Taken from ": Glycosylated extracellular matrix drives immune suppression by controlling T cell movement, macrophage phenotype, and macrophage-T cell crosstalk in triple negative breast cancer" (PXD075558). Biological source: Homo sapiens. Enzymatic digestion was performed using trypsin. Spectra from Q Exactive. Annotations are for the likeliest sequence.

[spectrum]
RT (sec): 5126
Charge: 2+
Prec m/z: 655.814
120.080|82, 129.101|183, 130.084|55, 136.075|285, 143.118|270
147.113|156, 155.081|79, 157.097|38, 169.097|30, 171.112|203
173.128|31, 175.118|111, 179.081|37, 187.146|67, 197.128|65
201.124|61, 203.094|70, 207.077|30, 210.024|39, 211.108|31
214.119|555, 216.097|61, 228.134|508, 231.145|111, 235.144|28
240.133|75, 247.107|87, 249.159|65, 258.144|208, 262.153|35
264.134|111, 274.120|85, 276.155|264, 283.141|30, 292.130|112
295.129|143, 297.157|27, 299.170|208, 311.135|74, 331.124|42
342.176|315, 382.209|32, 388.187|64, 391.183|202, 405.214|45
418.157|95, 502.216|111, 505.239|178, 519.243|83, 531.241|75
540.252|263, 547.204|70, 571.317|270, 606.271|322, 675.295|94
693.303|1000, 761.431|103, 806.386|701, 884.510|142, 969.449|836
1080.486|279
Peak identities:
ion	m/z
y1	147.113
y2	276.155
y3	391.183
y4	519.243
y5	606.271
y6	693.303
y7	806.386
y8	969.449
b2	214.119
b3	342.176
b4	505.239
y1-H2O	129.101
y1-NH3	130.084
y2-H2O	258.144
y4-NH3	502.216
y5-NH3++	295.129
y6-H2O	675.295
y9-NH3	1080.486
y9-H2O++	540.252
int. LS-CO	173.128
int. LS	201.124
int. SQ	216.097
int. VQ	228.134
int. QY-CO	264.134
int. QY	292.130
int. SQD	331.124
int. QYL	405.214
int. SSQD	418.157
imm(Y)	136.075
Possible peptides:
- [+43.0058]-AVQYLSSQDEK 90%
Modified residues: carbamylation on the N-terminus
Share of listed intensity explained: 73%
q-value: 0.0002
Precursor neutral mass: 1309.613 Da